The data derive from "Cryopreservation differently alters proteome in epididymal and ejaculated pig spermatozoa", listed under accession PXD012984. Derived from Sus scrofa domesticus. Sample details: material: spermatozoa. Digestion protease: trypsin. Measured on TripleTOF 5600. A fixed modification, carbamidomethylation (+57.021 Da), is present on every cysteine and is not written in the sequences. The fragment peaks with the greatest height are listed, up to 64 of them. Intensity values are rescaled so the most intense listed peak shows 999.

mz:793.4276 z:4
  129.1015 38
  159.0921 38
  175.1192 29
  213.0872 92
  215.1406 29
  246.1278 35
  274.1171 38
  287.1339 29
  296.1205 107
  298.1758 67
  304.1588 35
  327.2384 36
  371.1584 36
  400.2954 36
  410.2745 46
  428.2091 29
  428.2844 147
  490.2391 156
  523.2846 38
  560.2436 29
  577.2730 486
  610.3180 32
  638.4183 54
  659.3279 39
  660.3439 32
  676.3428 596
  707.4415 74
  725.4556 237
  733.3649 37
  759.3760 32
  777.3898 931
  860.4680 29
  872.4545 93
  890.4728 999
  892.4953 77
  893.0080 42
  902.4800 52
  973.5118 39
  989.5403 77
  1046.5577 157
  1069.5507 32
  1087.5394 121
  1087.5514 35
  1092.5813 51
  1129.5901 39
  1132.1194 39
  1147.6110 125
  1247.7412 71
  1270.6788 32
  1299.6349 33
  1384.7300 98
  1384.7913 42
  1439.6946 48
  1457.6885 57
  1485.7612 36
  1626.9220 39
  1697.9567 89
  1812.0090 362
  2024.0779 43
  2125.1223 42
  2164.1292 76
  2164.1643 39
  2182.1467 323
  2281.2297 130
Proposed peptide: KVVTPLSPPTNLHLEANPDTGVLTVSWER, very strong
Mods: none; Mass error: +1.3 ppm; Explained intensity: 84%; Bond coverage: 19 of 28; Precursor neutral mass: 3169.681 Da; Order not fixed by the main ion series: K1-V3, P5-L6, P8-L12, L14-E15, P18-D19
Assigned peaks:
  129.1015 38 = unassigned
  159.0921 38 = imm(W)
  175.1192 29 = y1
  213.0872 92 = int PD
  215.1406 29 = int LT
  246.1278 35 = unassigned
  274.1171 38 = int SW
  287.1339 29 = y2-NH3
  296.1205 107 = unassigned
  298.1758 67 = int VTP
  304.1588 35 = y2
  327.2384 36 = b3
  371.1584 36 = int PDTG
  400.2954 36 = unassigned
  410.2745 46 = b4-H2O
  428.2091 29 = unassigned
  428.2844 147 = b4
  490.2391 156 = y3
  523.2846 38 = int PPTNL
  560.2436 29 = y4-NH3
  577.2730 486 = y4
  610.3180 32 = unassigned
  638.4183 54 = b6
  659.3279 39 = unassigned
  660.3439 32 = int PPTNLH
  676.3428 596 = y5
  707.4415 74 = b7-H2O
  725.4556 237 = b7
  733.3649 37 = unassigned
  759.3760 32 = y6-H2O
  777.3898 931 = y6
  860.4680 29 = unassigned
  872.4545 93 = y7-H2O
  890.4728 999 = y7
  892.4953 77 = unassigned
  893.0080 42 = unassigned
  902.4800 52 = unassigned
  973.5118 39 = unassigned
  989.5403 77 = y8
  1046.5577 157 = y9
  1069.5507 32 = unassigned
  1087.5394 121 = unassigned
  1087.5514 35 = unassigned
  1092.5813 51 = unassigned
  1129.5901 39 = y10-H2O
  1132.1194 39 = b22-H2O++
  1147.6110 125 = y10
  1247.7412 71 = b12
  1270.6788 32 = unassigned
  1299.6349 33 = unassigned
  1384.7300 98 = unassigned
  1384.7913 42 = b13
  1439.6946 48 = unassigned
  1457.6885 57 = unassigned
  1485.7612 36 = unassigned
  1626.9220 39 = b15
  1697.9567 89 = b16
  1812.0090 362 = b17
  2024.0779 43 = b19
  2125.1223 42 = b20
  2164.1292 76 = b21-H2O
  2164.1643 39 = unassigned
  2182.1467 323 = b21
  2281.2297 130 = b22